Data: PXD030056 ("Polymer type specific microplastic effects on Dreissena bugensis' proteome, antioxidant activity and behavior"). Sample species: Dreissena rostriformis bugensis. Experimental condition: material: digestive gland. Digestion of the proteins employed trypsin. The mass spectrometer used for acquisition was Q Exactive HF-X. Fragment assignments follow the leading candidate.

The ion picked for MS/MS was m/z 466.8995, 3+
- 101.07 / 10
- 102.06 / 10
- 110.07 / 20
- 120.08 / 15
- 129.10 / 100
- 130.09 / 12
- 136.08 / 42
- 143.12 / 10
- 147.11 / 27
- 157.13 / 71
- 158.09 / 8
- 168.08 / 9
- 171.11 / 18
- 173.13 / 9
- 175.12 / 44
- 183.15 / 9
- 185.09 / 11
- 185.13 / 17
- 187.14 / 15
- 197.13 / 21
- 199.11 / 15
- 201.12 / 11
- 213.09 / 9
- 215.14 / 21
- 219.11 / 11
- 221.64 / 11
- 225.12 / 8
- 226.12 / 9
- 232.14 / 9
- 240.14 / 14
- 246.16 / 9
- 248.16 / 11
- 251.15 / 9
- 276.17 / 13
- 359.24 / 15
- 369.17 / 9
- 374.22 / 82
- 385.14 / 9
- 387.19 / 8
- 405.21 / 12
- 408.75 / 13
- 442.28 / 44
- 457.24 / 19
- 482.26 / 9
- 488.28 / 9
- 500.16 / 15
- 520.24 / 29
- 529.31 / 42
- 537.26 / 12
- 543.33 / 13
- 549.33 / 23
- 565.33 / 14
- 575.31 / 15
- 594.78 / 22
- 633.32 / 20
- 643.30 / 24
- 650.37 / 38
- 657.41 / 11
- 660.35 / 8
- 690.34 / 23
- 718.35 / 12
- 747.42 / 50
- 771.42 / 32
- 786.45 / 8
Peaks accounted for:
y1 175.12
y2 232.14
y4 442.28
y4++ 221.64
y5 529.31
y6 657.41
y7 786.45
y10++ 537.26
y11++ 594.78
y12++ 643.30
y1-NH3 158.09
a2 183.15
Imm-E 102.06
Possible sequences:
1. LPDGDDEKSPIGR (confidence 0.99)
Mods: none; Elemental formula: C58H95N17O23; Calculated monoisotopic mass: 1397.6787 Da; Error: -1.4 ppm; Intensity explained: 20%; Bonds covered: 9 of 12; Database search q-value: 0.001; Termini: one end was not made by the enzyme